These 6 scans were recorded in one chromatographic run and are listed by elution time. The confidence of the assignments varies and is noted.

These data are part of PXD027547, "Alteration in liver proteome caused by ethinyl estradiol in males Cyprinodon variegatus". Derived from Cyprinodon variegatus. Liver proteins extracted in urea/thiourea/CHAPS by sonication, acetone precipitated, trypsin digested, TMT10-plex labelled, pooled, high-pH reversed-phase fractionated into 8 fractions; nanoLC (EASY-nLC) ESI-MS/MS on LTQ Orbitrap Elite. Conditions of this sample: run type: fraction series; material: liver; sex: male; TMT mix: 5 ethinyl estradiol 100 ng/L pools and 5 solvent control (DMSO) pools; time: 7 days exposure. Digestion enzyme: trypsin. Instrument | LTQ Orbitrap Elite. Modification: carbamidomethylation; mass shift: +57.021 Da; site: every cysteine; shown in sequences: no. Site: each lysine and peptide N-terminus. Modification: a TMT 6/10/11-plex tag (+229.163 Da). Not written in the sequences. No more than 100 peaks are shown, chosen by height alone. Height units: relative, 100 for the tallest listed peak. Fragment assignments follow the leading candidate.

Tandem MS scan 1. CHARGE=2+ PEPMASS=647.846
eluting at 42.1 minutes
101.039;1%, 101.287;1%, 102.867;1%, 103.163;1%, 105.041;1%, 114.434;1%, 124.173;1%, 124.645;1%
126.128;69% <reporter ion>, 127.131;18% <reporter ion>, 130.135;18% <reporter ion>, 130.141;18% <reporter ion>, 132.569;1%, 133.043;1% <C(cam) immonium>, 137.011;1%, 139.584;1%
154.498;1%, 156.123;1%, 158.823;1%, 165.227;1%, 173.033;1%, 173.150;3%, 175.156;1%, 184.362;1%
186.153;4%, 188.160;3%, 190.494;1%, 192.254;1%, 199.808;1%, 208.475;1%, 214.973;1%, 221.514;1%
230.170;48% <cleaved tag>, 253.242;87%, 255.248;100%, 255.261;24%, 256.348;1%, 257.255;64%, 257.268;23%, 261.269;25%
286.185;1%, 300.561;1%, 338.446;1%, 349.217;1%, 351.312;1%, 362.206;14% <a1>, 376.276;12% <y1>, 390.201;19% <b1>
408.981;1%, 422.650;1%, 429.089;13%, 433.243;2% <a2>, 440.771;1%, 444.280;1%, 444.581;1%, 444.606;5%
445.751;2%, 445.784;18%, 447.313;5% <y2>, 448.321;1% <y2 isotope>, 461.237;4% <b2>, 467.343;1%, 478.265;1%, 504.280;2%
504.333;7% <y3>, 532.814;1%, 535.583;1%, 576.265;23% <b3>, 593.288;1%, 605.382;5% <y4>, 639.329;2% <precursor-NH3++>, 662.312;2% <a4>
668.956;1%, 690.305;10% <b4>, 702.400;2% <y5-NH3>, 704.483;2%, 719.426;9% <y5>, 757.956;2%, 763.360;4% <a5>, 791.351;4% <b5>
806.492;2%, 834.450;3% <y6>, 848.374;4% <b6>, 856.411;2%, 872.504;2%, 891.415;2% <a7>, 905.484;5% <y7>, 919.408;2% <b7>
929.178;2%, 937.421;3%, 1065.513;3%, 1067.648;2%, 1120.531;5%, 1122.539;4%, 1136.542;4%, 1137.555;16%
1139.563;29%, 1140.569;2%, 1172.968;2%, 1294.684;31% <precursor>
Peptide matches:
  CADNTGAK - 0.99
Explained intensity: 41%; Bond coverage: 7 of 7; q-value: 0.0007; Order not fixed by the main ion series: none

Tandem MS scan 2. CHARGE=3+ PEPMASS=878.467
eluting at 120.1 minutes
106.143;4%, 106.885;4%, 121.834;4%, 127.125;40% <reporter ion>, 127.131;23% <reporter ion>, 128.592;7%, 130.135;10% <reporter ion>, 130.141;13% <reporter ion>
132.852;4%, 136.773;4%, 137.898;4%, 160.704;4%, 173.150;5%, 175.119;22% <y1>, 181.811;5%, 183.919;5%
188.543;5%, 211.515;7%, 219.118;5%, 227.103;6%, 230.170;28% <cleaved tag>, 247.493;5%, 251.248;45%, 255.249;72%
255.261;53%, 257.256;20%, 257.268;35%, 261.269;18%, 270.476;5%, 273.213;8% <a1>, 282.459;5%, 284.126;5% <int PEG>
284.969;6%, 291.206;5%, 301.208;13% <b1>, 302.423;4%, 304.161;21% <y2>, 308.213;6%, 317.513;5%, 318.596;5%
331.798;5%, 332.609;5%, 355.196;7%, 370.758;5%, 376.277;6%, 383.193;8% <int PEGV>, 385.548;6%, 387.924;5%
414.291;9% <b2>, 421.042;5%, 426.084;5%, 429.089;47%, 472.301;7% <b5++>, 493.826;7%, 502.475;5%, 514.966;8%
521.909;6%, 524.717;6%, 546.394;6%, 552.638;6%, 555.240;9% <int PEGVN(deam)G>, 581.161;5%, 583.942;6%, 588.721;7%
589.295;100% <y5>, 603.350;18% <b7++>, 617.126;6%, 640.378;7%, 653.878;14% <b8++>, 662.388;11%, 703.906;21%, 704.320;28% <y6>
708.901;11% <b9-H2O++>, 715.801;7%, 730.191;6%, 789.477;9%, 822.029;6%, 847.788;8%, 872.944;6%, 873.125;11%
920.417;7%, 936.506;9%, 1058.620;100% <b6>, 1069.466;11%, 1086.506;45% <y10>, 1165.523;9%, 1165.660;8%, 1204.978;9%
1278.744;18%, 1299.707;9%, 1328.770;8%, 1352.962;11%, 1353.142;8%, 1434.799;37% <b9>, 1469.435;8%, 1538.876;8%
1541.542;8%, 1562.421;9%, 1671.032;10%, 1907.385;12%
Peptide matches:
  AIGKDDFTQIPEGVN(deam)GVEER - 0.90
Explained intensity: 42%; Bond coverage: 12 of 19; Order not fixed by the main ion series: G3-D5, P11-V14, G16-E18

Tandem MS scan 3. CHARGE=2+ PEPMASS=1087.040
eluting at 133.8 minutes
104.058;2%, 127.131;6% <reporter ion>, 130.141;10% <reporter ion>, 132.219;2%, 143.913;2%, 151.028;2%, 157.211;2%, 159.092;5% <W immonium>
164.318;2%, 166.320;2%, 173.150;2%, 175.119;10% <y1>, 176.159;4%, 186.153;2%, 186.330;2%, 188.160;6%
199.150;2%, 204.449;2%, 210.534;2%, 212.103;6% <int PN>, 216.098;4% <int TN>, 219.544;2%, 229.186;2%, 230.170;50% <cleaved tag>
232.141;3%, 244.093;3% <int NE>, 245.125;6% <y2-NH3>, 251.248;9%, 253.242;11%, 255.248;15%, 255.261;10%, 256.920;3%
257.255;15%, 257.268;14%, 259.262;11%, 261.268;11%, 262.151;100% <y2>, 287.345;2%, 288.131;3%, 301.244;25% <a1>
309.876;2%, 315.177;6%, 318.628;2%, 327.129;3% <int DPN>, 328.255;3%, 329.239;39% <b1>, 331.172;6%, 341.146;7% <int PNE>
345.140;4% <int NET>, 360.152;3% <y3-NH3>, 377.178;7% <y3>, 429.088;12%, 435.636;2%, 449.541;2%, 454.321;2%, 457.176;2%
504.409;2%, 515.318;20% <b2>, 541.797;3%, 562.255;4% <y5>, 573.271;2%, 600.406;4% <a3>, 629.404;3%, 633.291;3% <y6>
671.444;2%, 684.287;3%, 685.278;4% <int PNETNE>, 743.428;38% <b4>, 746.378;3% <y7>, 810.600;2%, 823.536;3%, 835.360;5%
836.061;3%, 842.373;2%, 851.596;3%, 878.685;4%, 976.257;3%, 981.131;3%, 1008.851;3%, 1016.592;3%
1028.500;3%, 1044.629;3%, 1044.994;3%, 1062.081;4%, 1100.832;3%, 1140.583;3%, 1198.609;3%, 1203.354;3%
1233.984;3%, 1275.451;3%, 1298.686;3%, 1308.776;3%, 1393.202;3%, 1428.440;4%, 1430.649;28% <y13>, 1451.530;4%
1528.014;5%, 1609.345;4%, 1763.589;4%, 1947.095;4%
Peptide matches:
  VWLDPNETNEIANAN(deam)SR - 0.99
Explained intensity: 57%; Bond coverage: 9 of 16; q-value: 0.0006; Order not fixed by the main ion series: L3-D4, P5-E10, N13-A14

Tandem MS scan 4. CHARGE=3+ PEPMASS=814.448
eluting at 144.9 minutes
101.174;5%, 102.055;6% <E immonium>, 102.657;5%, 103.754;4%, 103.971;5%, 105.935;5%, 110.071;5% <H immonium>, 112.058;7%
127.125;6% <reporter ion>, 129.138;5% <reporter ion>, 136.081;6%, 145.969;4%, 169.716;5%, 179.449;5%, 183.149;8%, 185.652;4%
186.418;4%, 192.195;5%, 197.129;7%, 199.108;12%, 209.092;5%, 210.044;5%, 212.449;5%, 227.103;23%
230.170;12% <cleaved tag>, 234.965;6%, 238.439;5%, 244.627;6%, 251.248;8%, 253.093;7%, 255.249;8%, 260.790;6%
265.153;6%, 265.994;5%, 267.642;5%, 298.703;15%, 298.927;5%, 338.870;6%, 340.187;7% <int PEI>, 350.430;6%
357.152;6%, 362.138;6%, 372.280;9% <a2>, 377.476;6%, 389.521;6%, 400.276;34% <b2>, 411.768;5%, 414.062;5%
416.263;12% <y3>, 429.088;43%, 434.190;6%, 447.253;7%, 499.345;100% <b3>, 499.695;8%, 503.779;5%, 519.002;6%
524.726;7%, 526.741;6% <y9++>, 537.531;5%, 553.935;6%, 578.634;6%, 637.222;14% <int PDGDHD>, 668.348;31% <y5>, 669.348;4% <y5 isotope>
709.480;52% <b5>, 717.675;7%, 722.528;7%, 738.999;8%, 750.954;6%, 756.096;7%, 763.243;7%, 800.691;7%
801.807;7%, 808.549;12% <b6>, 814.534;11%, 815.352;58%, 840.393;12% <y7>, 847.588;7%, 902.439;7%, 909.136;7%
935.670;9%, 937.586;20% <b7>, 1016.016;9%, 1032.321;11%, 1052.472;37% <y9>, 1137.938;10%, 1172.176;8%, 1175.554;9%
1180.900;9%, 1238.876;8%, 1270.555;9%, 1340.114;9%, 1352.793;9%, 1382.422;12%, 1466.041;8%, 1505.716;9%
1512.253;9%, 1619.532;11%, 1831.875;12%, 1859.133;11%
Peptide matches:
  GLVPIVEPEILPDGDHDLQR - 0.90
Explained intensity: 36%; Bond coverage: 9 of 19; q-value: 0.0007; Order not fixed by the main ion series: G1-L2, P4-I5, P8-L11, P12-D13, G14-D15, H16-D17, L18-R20

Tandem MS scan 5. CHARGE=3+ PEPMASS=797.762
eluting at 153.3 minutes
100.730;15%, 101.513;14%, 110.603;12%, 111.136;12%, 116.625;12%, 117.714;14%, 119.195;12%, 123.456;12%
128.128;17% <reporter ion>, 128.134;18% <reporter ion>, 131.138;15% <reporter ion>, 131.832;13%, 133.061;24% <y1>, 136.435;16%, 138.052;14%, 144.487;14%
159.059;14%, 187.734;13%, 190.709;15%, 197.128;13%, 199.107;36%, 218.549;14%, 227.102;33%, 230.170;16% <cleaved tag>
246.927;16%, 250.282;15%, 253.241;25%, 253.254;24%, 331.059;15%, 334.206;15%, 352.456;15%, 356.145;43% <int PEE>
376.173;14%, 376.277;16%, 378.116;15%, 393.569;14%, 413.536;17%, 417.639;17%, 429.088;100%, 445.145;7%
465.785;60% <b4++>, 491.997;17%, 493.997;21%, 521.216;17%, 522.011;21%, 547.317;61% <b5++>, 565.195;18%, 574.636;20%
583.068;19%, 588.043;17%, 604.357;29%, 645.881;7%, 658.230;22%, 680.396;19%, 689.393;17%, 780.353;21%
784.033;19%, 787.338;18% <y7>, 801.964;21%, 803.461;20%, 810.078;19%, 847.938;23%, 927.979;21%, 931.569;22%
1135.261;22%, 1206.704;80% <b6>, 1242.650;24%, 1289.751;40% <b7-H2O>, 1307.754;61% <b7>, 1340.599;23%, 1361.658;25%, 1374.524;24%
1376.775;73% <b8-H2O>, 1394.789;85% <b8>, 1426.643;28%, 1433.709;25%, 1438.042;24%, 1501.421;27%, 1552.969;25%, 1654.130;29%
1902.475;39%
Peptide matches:
  KLDDYLTSPLPEEIDAN - 0.80

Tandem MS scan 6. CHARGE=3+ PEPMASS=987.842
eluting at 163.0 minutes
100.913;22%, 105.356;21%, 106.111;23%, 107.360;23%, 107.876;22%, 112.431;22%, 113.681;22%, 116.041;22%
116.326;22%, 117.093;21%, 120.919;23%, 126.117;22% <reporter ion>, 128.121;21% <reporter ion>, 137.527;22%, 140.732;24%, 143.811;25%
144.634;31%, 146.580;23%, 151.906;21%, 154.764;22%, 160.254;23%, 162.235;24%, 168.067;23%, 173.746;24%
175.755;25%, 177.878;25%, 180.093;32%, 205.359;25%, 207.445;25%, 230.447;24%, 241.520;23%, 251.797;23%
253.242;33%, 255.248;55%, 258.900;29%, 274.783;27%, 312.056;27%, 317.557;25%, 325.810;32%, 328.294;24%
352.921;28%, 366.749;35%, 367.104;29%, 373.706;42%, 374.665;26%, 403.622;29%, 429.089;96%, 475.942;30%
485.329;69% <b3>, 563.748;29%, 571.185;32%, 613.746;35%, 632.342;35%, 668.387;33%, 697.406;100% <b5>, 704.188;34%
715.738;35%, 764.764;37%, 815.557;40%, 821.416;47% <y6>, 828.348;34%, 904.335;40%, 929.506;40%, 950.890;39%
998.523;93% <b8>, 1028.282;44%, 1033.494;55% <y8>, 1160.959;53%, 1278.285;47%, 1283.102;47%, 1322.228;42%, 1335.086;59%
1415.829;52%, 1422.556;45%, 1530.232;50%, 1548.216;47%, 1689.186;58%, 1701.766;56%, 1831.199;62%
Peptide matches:
  IAAPDVSDVVLGQYVGDPN(deam)GEGDSK - 0.30